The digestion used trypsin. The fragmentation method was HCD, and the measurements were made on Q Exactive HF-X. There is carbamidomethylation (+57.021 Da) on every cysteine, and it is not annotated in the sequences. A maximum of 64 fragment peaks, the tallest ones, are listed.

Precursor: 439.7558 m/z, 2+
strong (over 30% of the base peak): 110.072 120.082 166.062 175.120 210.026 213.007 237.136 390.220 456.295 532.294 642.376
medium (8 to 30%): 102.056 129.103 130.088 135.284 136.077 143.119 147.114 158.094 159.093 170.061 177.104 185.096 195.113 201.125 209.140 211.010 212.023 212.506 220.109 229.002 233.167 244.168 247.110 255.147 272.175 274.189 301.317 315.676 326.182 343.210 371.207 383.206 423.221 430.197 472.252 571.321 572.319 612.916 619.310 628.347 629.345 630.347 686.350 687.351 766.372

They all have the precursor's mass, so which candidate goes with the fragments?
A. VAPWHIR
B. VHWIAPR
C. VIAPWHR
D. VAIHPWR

Choice B, VHWIAPR. The number of matched b and y ions is 2 for A, 8 for B, 2 for C and 2 for D.

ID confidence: 99%
Fragment annotation: 110.072 is H immonium; 158.094 is y1-NH3; 159.093 is W immonium; 175.120 is y1; 209.140 is a2; 237.136 is b2; 255.147 is y2-NH3; 272.175 is y2; 326.182 is y3-NH3; 343.210 is y3; 390.220 is y6(2+); 423.221 is b3; 456.295 is y4; 642.376 is y5